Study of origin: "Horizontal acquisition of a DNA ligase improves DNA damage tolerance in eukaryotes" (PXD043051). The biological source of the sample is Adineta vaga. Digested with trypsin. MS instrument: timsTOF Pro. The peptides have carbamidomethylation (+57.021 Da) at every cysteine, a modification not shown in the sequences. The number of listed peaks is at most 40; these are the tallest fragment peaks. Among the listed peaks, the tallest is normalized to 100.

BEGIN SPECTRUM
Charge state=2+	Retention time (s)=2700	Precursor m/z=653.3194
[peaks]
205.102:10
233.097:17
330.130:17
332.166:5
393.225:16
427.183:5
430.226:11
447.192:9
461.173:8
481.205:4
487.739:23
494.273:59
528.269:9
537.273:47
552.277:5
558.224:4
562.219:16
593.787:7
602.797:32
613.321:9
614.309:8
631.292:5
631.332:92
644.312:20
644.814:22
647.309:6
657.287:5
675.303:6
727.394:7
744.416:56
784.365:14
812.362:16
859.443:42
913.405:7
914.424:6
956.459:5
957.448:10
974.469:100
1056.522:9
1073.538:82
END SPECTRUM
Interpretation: no confident match